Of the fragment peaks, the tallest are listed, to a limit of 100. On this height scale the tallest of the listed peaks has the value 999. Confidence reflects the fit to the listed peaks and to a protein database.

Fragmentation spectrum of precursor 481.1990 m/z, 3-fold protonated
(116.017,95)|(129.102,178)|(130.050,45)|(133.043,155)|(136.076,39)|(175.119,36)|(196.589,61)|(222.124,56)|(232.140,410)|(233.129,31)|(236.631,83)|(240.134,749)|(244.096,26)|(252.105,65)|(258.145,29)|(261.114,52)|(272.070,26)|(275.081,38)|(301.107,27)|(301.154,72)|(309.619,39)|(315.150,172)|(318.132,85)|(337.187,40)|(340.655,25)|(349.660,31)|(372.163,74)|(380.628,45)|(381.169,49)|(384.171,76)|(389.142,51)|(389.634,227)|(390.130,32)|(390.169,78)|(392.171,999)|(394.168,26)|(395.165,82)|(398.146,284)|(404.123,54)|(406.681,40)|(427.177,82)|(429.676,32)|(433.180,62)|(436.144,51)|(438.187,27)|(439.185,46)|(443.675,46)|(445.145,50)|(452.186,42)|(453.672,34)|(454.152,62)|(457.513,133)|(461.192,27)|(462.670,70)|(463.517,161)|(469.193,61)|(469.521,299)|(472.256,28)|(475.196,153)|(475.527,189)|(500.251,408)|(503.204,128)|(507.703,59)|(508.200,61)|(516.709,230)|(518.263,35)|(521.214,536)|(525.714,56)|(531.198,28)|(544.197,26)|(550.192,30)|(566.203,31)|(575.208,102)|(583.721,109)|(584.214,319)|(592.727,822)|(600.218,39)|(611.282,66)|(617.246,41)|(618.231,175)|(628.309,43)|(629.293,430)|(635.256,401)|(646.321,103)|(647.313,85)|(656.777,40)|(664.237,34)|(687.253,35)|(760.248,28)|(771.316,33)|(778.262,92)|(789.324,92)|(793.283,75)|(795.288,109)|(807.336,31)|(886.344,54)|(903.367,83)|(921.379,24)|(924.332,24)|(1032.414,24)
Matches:
#1 EKPYEC[Carbamidomethyl]NEC[Carbamidomethyl]GR: 0.99
PTMs: carbamidomethylation on C6 and carbamidomethylation on C9 | Chemical formula: C57H88N18O22S2 | Theoretical neutral mass: 1440.5762 Da | Precursor error: -0.7 ppm | Measured neutral mass: 1440.575 Da
Identified fragments: y1 (175.119) | y2 (232.140) | y3 (392.171) | y3²⁺ (196.589) | y4 (521.214) | y5 (635.256) | y5²⁺ (318.132) | y6 (795.288) | y6²⁺ (398.146) | y7 (924.332) | y7²⁺ (462.670) | y8²⁺ (544.197) | y9²⁺ (592.727) | y10²⁺ (656.777) | y10³⁺ (438.187) | b2 (258.145) | b4 (518.263) | b6 (807.336) | b7 (921.379) | b7²⁺ (461.192) | b8²⁺ (525.714) | y4-H2O (503.204) | y4-H2O²⁺ (252.105) | y5-H2O (617.246) | y5-NH3 (618.231) | y5-NH3²⁺ (309.619) | y6-NH3 (778.262) | y6-H2O²⁺ (389.142) | y6-NH3²⁺ (389.634) | y7-NH3²⁺ (454.152) | y9-H2O²⁺ (583.721) | y9-NH3²⁺ (584.214) | b2-H2O (240.134) | b3-H2O (337.187) | b4-H2O (500.251) | b5-H2O (629.293) | b5-H2O²⁺ (315.150) | b6-H2O (789.324) | b6-H2O²⁺ (395.165) | b7-H2O (903.367) | b7-H2O²⁺ (452.186) | b8-H2O (1032.414) | b8-H2O²⁺ (516.709) | precursor-H2O³⁺ (475.196) | precursor-NH3³⁺ (475.527) | internal-C[Carbamidomethyl]N (275.081) | internal-PYE (390.169) | internal-EC[Carbamidomethyl]N (404.123) | internal-PYEC[Carbamidomethyl]N (664.237) | internal-PYEC[Carbamidomethyl]NE (793.283) | imm C(cam) (133.043) | imm Y (136.076)

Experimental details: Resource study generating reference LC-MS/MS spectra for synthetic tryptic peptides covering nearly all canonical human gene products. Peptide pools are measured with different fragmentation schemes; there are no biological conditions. The sample: run type: standard. The peptide ions were fragmented by HCD. Source: synthetic peptides.